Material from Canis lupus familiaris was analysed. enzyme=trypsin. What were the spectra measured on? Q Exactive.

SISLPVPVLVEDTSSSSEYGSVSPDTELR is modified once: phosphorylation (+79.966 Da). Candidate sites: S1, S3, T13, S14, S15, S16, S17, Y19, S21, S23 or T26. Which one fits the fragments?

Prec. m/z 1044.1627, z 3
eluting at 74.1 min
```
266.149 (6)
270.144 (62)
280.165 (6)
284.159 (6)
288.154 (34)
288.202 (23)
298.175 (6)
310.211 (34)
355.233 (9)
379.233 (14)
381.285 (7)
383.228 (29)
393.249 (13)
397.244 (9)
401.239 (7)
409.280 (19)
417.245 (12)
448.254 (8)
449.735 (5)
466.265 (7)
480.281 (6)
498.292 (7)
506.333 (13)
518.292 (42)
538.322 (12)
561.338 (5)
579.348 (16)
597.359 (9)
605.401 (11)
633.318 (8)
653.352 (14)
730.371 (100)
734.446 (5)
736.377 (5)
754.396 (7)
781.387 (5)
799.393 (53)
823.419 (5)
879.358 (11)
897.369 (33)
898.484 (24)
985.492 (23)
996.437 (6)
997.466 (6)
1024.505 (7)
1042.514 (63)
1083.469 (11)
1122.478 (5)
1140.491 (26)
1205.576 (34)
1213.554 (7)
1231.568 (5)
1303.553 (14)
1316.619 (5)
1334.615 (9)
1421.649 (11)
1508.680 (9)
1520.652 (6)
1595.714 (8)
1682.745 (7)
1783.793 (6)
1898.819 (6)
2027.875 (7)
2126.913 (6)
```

The site is S23: SISLPVPVLVEDTSSSSEYGSVS(ph)PDTELR. A modification at S23 accounts for y7 at 897.369 and y8 at 996.437, whereas one at S21 does not. Looking at y4 at 518.292, y5 at 633.318 and y6 at 730.371, the match is with S23, not with T26. The fragment evidence, y7 at 897.369, y9 at 1083.469 and y10 at 1140.491, agrees with S23 but not with Y19.

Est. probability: 99%
Annotated peaks: y6 (730.371); y10-H3PO4 (1042.514); b3-H2O (270.144); y7-H3PO4 (799.393); y4 (518.292); int LPV (310.211); y11-H3PO4 (1205.576); b3 (288.154); y7 (897.369); b4-H2O (383.228); y10 (1140.491); y9-H3PO4 (985.492); y2 (288.202); int VPVL (409.280); b6-H2O (579.348); int PVLVED (653.352); y11 (1303.553); int PVPVL (506.333); int PVPV (393.249); int PVLVE (538.322); y3 (417.245); y7-H2O (879.358); y13-H3PO4 (1421.649); y9 (1083.469); int PVPVLV (605.401); b6 (597.359); int SLPV (397.244); y14-H3PO4 (1508.680); y12-H3PO4 (1334.615); y15-H3PO4 (1595.714); y5 (633.318); y19-H3PO4 (2027.875); b5 (498.292); y16-H3PO4 (1682.745); b4 (401.239); int SLP-H2O (280.165); b5-H2O (480.281); y8 (996.437); int SLP (298.175); y17-H3PO4 (1783.793); y20-H3PO4 (2126.913); y18-H3PO4 (1898.819); y10-H2O (1122.478); y8-H3PO4 2+ (449.735)